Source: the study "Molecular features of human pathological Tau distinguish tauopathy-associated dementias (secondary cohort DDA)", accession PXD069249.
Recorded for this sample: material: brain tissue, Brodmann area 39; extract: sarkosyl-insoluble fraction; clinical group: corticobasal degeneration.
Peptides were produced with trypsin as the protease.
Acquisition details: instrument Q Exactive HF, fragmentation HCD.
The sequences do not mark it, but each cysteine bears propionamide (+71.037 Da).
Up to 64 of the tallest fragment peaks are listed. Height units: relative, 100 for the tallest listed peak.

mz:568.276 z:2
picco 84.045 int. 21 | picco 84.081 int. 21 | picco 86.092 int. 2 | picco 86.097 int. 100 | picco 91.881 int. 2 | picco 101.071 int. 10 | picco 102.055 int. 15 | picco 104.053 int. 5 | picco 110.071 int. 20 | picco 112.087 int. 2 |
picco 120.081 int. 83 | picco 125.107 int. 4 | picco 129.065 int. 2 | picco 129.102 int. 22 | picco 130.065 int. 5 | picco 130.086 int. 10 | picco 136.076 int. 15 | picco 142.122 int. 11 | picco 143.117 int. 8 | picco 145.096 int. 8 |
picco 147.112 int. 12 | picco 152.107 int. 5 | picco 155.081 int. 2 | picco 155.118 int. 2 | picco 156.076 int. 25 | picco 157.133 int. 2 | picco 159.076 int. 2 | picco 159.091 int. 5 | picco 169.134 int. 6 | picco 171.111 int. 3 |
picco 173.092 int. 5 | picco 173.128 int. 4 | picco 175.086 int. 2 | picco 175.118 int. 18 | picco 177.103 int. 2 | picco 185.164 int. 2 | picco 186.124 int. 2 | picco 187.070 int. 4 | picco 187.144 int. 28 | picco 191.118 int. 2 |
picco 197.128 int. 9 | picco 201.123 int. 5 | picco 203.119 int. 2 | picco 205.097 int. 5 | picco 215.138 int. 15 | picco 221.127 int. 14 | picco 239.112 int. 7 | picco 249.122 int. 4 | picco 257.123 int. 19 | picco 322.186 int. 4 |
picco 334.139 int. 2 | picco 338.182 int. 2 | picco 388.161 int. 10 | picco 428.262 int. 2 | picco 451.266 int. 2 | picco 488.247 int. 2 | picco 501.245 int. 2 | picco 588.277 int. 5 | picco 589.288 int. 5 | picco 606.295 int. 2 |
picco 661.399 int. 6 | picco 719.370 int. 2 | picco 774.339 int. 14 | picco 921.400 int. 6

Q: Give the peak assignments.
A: 156.08 -> y1, 257.12 -> y2, 388.16 -> y3, 501.25 -> y4, 588.28 -> y5, 774.34 -> y7, 921.40 -> y8, 215.14 -> b2, 239.11 -> y2-H2O, 197.13 -> b2-H2O, 187.14 -> a2, 159.08 -> int. GE-CO, 173.13 -> int. SL-CO, 177.10 -> int. FG-CO, 187.07 -> int. GE, 201.12 -> int. SL, 205.10 -> int. FG, 221.13 -> int. TF-CO, 249.12 -> int. TF, 334.14 -> int. FGE, 84.05 -> imm. E-H2O, 86.10 -> imm. L/I, 102.06 -> imm. E, 104.05 -> imm. M, 110.07 -> imm. H, 120.08 -> imm. F

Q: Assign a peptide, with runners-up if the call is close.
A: LTFGESLMTH - near certain

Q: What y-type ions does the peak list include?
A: y1, y2, y3, y4, y5, y7 and y8.

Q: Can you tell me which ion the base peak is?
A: What appears at m/z 86.097 is imm. L/I, namely the immonium ion of leucine or isoleucine.

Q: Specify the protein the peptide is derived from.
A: Bleomycin hydrolase (BLMH, Q13867), residues 363 to 372.